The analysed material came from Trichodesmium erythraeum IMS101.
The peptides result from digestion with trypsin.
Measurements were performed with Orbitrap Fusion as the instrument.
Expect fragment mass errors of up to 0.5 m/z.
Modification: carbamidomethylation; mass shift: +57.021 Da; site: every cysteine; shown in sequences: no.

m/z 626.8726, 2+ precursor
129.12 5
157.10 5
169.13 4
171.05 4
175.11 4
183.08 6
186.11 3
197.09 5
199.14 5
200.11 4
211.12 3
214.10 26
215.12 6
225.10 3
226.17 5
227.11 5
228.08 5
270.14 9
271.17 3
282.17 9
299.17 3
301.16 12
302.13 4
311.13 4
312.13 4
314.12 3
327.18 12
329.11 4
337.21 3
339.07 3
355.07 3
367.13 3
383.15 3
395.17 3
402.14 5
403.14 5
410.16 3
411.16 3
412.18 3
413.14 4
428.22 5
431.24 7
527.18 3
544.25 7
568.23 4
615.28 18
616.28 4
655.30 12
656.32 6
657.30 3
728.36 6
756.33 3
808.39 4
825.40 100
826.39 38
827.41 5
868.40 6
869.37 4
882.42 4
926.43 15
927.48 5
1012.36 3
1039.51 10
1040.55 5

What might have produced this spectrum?
VNLTPIAIAQGR 99%

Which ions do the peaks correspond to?
157.10 [y1-H2O], 175.11 [y1], 186.11 [a2], 197.09 [b2-NH3], 214.10 [b2 or y2-H2O], 299.17 [a3], 327.18 [b3], 410.16 [b4-H2O], 411.16 [b4-NH3], 428.22 [b4], 431.24 [y4], 527.18 [y5-NH3], 544.25 [y5], 615.28 [y6], 616.28 [y6 isotope], 728.36 [y7], 808.39 [y8-NH3], 825.40 [y8], 826.39 [y8 isotope], 926.43 [y9], 927.48 [y9 isotope], 1039.51 [y10], 1040.55 [y10 isotope]